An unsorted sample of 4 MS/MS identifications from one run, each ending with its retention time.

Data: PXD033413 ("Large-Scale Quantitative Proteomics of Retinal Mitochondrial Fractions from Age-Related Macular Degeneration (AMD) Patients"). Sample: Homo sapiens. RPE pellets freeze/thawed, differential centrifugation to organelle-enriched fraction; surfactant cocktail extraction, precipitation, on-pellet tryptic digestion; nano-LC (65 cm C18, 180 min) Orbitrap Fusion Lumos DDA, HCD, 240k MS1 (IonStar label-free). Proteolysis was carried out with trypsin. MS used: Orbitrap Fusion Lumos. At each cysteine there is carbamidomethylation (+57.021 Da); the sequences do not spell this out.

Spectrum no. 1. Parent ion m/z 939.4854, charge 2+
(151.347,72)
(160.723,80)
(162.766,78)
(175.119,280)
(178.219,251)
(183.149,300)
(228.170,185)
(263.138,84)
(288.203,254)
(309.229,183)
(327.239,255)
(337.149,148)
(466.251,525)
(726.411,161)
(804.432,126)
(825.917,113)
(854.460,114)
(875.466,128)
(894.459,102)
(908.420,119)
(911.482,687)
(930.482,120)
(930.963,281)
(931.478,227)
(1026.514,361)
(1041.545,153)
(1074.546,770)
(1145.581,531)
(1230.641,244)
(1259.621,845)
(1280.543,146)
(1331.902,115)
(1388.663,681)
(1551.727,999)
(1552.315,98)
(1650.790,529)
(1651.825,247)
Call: KVVYENAYGQFIGPHR
Certainty: confident, 98%
Peak labels:
(151.347,72) <?>
(160.723,80) <?>
(162.766,78) <?>
(175.119,280) <y1>
(178.219,251) <?>
(183.149,300) <?>
(228.170,185) <b2>
(263.138,84) <int(VY)>
(288.203,254) <?>
(309.229,183) <b3-H2O>
(327.239,255) <b3>
(337.149,148) <?>
(466.251,525) <y4>
(726.411,161) <y6>
(804.432,126) <b7>
(825.917,113) <?>
(854.460,114) <y7>
(875.466,128) <?>
(894.459,102) <y8-NH3>
(908.420,119) <?>
(911.482,687) <y8>
(930.482,120) <precursor-H2O++>
(930.963,281) <precursor-NH3++>
(931.478,227) <?>
(1026.514,361) <?>
(1041.545,153) <?>
(1074.546,770) <y9>
(1145.581,531) <y10>
(1230.641,244) <?>
(1259.621,845) <y11>
(1280.543,146) <?>
(1331.902,115) <?>
(1388.663,681) <y12>
(1551.727,999) <y13>
(1552.315,98) <?>
(1650.790,529) <y14>
(1651.825,247) <?>
RT (min): 48.4

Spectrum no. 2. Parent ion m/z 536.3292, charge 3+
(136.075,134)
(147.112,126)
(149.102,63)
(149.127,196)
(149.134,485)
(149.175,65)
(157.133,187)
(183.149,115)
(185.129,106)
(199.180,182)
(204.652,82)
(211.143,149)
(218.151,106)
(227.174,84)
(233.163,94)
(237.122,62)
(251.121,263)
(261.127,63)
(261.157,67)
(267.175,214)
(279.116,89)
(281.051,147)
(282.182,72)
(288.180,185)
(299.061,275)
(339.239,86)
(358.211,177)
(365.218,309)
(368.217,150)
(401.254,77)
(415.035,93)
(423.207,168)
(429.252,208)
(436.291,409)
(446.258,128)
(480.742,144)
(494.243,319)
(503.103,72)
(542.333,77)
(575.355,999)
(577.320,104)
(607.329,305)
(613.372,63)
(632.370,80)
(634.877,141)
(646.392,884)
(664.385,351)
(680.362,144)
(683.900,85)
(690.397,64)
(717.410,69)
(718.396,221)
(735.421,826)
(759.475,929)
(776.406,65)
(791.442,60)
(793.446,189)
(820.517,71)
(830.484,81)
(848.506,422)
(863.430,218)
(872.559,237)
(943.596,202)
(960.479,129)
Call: KIPPPMAIIAPLFAK
Certainty: confident, 99%
Peak labels:
(136.075,134) <?>
(147.112,126) <y1>
(149.102,63) <?>
(149.127,196) <?>
(149.134,485) <?>
(149.175,65) <?>
(157.133,187) <int(AI-CO)>
(183.149,115) <int(IP-CO)>
(185.129,106) <int(AI)>
(199.180,182) <int(II-CO)>
(204.652,82) <?>
(211.143,149) <int(IP)>
(218.151,106) <y2>
(227.174,84) <int(II)>
(233.163,94) <int(LF-CO)>
(237.122,62) <?>
(251.121,263) <?>
(261.127,63) <?>
(261.157,67) <int(LF)>
(267.175,214) <b5++>
(279.116,89) <?>
(281.051,147) <?>
(282.182,72) <int(IAP)>
(288.180,185) <y5++>
(299.061,275) <?>
(339.239,86) <b3>
(358.211,177) <int(PLF)>
(365.218,309) <y3>
(368.217,150) <b7++>
(401.254,77) <?>
(415.035,93) <?>
(423.207,168) <int(PPPM)>
(429.252,208) <int(MAII)>
(436.291,409) <b4>
(446.258,128) <?>
(480.742,144) <?>
(494.243,319) <int(PPPMA)>
(503.103,72) <?>
(542.333,77) <?>
(575.355,999) <y5>
(577.320,104) <?>
(607.329,305) <int(PPPMAI)>
(613.372,63) <b12-NH3++>
(632.370,80) <?>
(634.877,141) <y12++>
(646.392,884) <y6>
(664.385,351) <b6>
(680.362,144) <?>
(683.900,85) <?>
(690.397,64) <?>
(717.410,69) <b7-H2O>
(718.396,221) <b7-NH3>
(735.421,826) <b7>
(759.475,929) <y7>
(776.406,65) <?>
(791.442,60) <?>
(793.446,189) <?>
(820.517,71) <?>
(830.484,81) <?>
(848.506,422) <b8>
(863.430,218) <?>
(872.559,237) <y8>
(943.596,202) <y9>
(960.479,129) <?>
RT (min): 139.1

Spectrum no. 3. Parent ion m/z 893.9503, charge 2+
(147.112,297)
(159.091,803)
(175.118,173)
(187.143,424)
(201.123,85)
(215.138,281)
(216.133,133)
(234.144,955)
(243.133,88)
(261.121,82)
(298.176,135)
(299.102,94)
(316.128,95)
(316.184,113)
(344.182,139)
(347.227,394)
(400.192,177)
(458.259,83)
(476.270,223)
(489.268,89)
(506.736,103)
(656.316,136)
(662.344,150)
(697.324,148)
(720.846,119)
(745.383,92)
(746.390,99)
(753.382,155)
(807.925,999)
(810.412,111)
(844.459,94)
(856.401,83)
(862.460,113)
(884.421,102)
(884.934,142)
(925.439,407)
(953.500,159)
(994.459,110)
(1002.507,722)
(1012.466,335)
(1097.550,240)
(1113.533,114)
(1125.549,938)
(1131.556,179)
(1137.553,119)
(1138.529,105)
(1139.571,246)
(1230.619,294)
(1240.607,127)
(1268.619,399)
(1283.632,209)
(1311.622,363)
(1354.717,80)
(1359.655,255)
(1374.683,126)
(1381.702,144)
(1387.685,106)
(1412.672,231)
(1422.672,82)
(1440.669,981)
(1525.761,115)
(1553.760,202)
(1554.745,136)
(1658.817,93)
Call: GDARPAEIDSLWEISK
Certainty: confident, 99%
Peak labels:
(147.112,297) <y1>
(159.091,803) <immonium W>
(175.118,173) <?>
(187.143,424) <?>
(201.123,85) <int(SL)>
(215.138,281) <?>
(216.133,133) <y2-H2O>
(234.144,955) <y2>
(243.133,88) <int(EI)>
(261.121,82) <?>
(298.176,135) <?>
(299.102,94) <?>
(316.128,95) <int(WE)>
(316.184,113) <?>
(344.182,139) <?>
(347.227,394) <y3>
(400.192,177) <b4>
(458.259,83) <y4-H2O>
(476.270,223) <y4>
(489.268,89) <?>
(506.736,103) <b10++>
(656.316,136) <b12++>
(662.344,150) <y5>
(697.324,148) <b7>
(720.846,119) <b13++>
(745.383,92) <?>
(746.390,99) <?>
(753.382,155) <?>
(807.925,999) <y14++>
(810.412,111) <b8>
(844.459,94) <y7-H2O>
(856.401,83) <?>
(862.460,113) <y7>
(884.421,102) <?>
(884.934,142) <?>
(925.439,407) <b9>
(953.500,159) <?>
(994.459,110) <b10-H2O>
(1002.507,722) <?>
(1012.466,335) <b10>
(1097.550,240) <a11>
(1113.533,114) <?>
(1125.549,938) <b11>
(1131.556,179) <?>
(1137.553,119) <?>
(1138.529,105) <?>
(1139.571,246) <?>
(1230.619,294) <?>
(1240.607,127) <?>
(1268.619,399) <?>
(1283.632,209) <a12>
(1311.622,363) <b12>
(1354.717,80) <?>
(1359.655,255) <?>
(1374.683,126) <?>
(1381.702,144) <?>
(1387.685,106) <?>
(1412.672,231) <a13>
(1422.672,82) <b13-H2O>
(1440.669,981) <b13>
(1525.761,115) <a14>
(1553.760,202) <b14>
(1554.745,136) <?>
(1658.817,93) <?>
Likely also present: TITLEVEPSDTIENVK, 2+, precursor 894.47. Ions: 215.138 = b2; 316.184 = b3; 489.268 = y4; 1002.507 = y9; 1230.619 = y11; 1359.655 = y12
RT (min): 86.7

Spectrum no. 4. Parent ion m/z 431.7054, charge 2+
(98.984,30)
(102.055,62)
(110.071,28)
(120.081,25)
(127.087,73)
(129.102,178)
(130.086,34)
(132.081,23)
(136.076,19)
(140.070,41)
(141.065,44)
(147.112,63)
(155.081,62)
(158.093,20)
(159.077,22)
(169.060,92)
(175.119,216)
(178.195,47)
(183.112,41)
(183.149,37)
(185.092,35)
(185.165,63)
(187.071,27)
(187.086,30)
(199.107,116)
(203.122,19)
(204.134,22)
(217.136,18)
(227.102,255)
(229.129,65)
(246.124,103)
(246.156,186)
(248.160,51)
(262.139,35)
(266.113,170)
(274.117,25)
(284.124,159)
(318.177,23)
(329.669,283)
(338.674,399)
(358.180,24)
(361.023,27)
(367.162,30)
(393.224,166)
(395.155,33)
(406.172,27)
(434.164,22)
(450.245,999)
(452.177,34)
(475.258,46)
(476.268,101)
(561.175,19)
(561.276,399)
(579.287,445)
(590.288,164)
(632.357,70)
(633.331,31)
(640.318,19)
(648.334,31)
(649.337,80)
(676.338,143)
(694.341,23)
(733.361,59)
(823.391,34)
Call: EGPEGFAR
Certainty: confident, 99%
Peak labels:
(98.984,30) <?>
(102.055,62) <a1>
(110.071,28) <?>
(120.081,25) <immonium F>
(127.087,73) <int(GP-CO)>
(129.102,178) <?>
(130.086,34) <?>
(132.081,23) <?>
(136.076,19) <?>
(140.070,41) <?>
(141.065,44) <?>
(147.112,63) <?>
(155.081,62) <int(GP)>
(158.093,20) <y1-NH3>
(159.077,22) <a2>
(169.060,92) <b2-H2O>
(175.119,216) <y1>
(178.195,47) <?>
(183.112,41) <?>
(183.149,37) <?>
(185.092,35) <?>
(185.165,63) <?>
(187.071,27) <b2>
(187.086,30) <?>
(199.107,116) <int(PE-CO)>
(203.122,19) <?>
(204.134,22) <?>
(217.136,18) <?>
(227.102,255) <int(PE)>
(229.129,65) <y2-NH3>
(246.124,103) <?>
(246.156,186) <y2>
(248.160,51) <?>
(262.139,35) <?>
(266.113,170) <b3-H2O>
(274.117,25) <?>
(284.124,159) <b3>
(318.177,23) <?>
(329.669,283) <y6-H2O++>
(338.674,399) <y6++>
(358.180,24) <y7-H2O++>
(361.023,27) <?>
(367.162,30) <?>
(393.224,166) <y3>
(395.155,33) <b4-H2O>
(406.172,27) <?>
(434.164,22) <?>
(450.245,999) <y4>
(452.177,34) <b5-H2O>
(475.258,46) <?>
(476.268,101) <?>
(561.175,19) <?>
(561.276,399) <y5-H2O>
(579.287,445) <y5>
(590.288,164) <?>
(632.357,70) <?>
(633.331,31) <?>
(640.318,19) <?>
(648.334,31) <?>
(649.337,80) <?>
(676.338,143) <y6>
(694.341,23) <?>
(733.361,59) <y7>
(823.391,34) <?>
RT (min): 27.6